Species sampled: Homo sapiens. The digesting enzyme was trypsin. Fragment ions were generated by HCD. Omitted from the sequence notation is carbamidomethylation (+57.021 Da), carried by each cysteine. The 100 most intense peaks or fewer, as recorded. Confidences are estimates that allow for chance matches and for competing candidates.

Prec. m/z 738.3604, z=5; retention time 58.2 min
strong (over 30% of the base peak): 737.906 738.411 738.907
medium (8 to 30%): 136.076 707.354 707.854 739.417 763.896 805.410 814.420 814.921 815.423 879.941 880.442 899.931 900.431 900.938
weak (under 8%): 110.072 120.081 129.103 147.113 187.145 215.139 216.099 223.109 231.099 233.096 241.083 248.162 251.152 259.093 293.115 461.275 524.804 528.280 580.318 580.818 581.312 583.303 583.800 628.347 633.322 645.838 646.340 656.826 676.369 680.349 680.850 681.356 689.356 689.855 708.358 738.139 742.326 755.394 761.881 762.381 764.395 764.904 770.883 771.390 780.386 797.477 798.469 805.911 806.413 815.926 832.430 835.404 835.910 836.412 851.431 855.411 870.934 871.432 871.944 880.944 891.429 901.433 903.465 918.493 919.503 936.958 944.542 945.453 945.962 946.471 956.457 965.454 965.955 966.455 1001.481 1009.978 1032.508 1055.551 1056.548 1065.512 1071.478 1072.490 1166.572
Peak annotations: 147.113 [y1 +K], 248.162 [y2 +T], 461.275 [y4 +NV], 676.369 [y6 +SQ], 805.410 [y7 +E], 918.493 [y8 +L], 1055.551 [y9 +H], 528.280 [y9(2+)], 656.826 [y11(2+) +EQ], 707.354 [y12(2+) +T], 763.896 [y13(2+) +L], 814.420 [y14(2+) +T], 879.941 [y15(2+) +M], 945.453 [y16(2+) +M], 1009.978 [y17(2+) +E], 251.152 [b2 +LH], 797.477 [b7], 944.542 [b8 +F], 580.318 [b10(2+) +SQ], 645.838 [b11(2+) +M], 689.356 [b12(2+) +S], 770.883 [b13(2+) +Y], 835.404 [b14(2+) +E], 899.931 [b15(2+) +E], 965.454 [b16(2+) +M], 129.103 [y1-18], 1166.572 [y10-17], 583.303 [y10-18(2+)], 583.800 [y10-17(2+)], 755.394 [y13-17(2+)], 870.934 [y15-18(2+)], 871.432 [y15-17(2+)], 936.958 [y16-17(2+)], 1001.481 [y17-17(2+)], 1065.512 [y18-18(2+)], 680.349 [b12-18(2+)], 761.881 [b13-18(2+)], 762.381 [b13-17(2+)], 891.429 [b15-17(2+)], 956.457 [b16-18(2+)], 187.145 [int. TL-28], 215.139 [int. TL], 216.099 [int. SQ], 231.099 [int. TE], 233.096 [int. MT], 241.083 [int. EE-18], 259.093 [int. EE], 293.115 [int. YE], 110.072 [imm. H], 120.081 [imm. F], 136.076 [imm. Y], 580.818 [b10(2+)+i], 646.340 [b11(2+)+i], 680.850 [b12-18(2+)+i], 681.356 [b12-18(2+)+2i], 689.855 [b12(2+)+i], 707.854 [y12(2+)+i], 708.358 [y12(2+)+2i], 764.395 [y13(2+)+i], 764.904 [y13(2+)+2i], 771.390 [b13(2+)+i], 806.413 [y7+i], 814.921 [y14(2+)+i], 815.423 [y14(2+)+2i], 815.926 [y14(2+)+3i], 835.910 [b14(2+)+i], 836.412 [b14(2+)+2i], 880.442 [y15(2+)+i], 880.944 [y15(2+)+2i], 900.431 [b15(2+)+i], 900.938 [b15(2+)+2i], 901.433 [b15(2+)+3i], 919.503 [y8+i], 945.962 [y16(2+)+i], 946.471 [y16(2+)+2i], 965.955 [b16(2+)+i], 966.455 [b16(2+)+2i], 1056.548 [y9+i]
Candidates:
#1 LHKYAALFSQMSYEEMMTLTEQHLESQNVTK, probability 0.99
Modifications: none | Molecular formula: C161H251N41O52S3 | Theoretical neutral mass: 3686.7419 Da | Mass error: +6.4 ppm | Explained intensity: 57% | Cleavages seen: 21 of 30 | Source protein: Protein Smaug homolog 2 (SAMD4B, Q5PRF9) | Location: 313-343 | Order not fixed by the main ion series: L1-H2, K3-L7, S9-Q10, E21-Q22, S26-Q27, N28-V29